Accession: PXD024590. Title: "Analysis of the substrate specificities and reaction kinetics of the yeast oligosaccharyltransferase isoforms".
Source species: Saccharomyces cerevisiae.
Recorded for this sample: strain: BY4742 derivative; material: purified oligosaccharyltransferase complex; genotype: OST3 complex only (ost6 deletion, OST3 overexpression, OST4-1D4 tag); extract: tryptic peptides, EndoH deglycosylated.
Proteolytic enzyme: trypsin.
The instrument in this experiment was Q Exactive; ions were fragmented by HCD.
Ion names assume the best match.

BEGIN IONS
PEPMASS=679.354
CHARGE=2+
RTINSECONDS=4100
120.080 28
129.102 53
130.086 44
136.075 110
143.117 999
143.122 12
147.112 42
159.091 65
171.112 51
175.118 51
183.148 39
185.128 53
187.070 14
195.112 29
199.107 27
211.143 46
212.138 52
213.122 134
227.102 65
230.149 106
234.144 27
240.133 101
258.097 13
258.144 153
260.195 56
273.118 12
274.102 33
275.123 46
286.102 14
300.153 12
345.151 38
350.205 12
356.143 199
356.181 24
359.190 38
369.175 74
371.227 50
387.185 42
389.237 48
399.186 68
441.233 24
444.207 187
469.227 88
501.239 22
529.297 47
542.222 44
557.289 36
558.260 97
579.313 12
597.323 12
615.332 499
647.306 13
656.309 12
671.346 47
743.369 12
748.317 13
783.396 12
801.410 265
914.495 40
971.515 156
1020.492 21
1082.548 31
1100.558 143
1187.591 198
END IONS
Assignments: 147.112 y1, 260.195 y2, 389.237 y3, 615.332 y5, 801.410 y6, 914.495 y7, 971.515 y8, 1100.558 y9, 1187.591 y10, 171.112 b1, 258.144 b2, 387.185 b3, 444.207 b4, 557.289 b5, 743.369 b6, 129.102 y1-H2O, 130.086 y1-NH3, 371.227 y3-H2O, 597.323 y5-H2O, 783.396 y6-H2O, 1082.548 y9-H2O, 240.133 b2-H2O, 369.175 b3-H2O, 143.117 a1, 230.149 a2, 359.190 a3, 529.297 a5, 187.070 internal EG, 199.107 internal PE-CO, 227.102 internal PE, 274.102 internal SEG, 300.153 internal EGI, 356.143 internal PEE, 469.227 internal PEEI, 542.222 internal WPEE, 159.091 imm W
Peptide candidates:
* [+57.0215]-ISEGIWPEEIK: 85%
Mods: carbamidomethylation on the N-terminus
Molecular formula: C62H96N14O20
Calculated mass: 1356.6925 Da
Bonds covered: 9 of 10
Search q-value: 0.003
Source protein: Dolichyl-diphosphooligosaccharide--protein glycosyltransferase subunit STT3 (STT3, P39007)
Location: 593-603
Neutral mass: 1356.693 Da
Residues whose order the peaks leave open: P7-E8